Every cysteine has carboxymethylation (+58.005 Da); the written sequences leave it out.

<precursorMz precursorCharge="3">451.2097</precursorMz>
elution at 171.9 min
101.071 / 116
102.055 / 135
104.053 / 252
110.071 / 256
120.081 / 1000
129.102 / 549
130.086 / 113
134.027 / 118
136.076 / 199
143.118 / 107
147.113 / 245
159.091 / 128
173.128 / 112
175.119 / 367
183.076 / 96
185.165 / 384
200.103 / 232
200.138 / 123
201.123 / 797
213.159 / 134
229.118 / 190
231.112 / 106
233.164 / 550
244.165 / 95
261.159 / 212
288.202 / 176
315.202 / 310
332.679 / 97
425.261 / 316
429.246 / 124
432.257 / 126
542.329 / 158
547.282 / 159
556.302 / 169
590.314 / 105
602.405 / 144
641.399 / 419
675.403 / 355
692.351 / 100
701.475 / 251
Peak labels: 175.119: y1+; 425.261: y3+; 110.071: immonium H; 104.053: immonium M; 136.076: immonium Y; 288.202: y2+; 556.302: y4+; 134.027: a1+
Leading candidate: CDKYDIMHLR (favoured)
Precursor neutral mass: 1350.607 Da

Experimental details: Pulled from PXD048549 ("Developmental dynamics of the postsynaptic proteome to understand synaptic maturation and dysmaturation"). The study's record names Callithrix jacchus and Mus musculus. Sample conditions: health: normal; time: adult; extract: postsynaptic density fraction. Proteins were cut into peptides with trypsin. Tandem mass spectra were obtained on Q Exactive HF-X by means of HCD fragmentation.